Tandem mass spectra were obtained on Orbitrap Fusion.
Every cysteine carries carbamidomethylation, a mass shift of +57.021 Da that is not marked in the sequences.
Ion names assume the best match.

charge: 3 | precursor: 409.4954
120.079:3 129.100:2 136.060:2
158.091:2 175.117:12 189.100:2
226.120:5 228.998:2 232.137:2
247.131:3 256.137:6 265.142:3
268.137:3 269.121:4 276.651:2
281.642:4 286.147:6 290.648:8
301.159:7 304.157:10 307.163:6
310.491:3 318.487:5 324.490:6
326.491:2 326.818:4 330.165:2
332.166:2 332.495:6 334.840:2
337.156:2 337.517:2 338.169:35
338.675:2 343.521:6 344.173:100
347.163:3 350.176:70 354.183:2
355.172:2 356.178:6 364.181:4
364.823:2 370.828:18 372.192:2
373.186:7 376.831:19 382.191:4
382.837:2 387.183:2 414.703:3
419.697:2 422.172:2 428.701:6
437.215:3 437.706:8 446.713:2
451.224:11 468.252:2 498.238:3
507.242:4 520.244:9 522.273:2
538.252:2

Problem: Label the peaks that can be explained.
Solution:
- prec-H3PO4 3+, 376.831
- y1, 175.117
- y3, 451.224
- y2, 304.157
- y4-H3PO4, 520.244
- b2, 286.147
- b4-H3PO4 2+, 256.137
- b2-NH3, 269.121
- Imm-F, 120.079
- b2-H2O, 268.137
- y6-H3PO4 2+, 422.172
- b3-H3PO4, 355.172
- y1-NH3, 158.091
- y5-H3PO4 2+, 338.675

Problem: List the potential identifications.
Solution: ERS[+79.9663]RS[+79.9663]FER (prob. 99%)

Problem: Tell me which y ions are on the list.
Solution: y1, y2 and y3.

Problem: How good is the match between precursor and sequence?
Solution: The mass error is +0.1 ppm, as the calculated m/z is 409.4953.

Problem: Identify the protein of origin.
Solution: Cyclin-L1 (CCNL1, Q9UK58), residues 500 to 507.

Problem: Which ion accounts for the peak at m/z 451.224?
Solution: Ion: y3. m/z: 451.224. Corresponds to the last 3 residues (FER), charge 1+.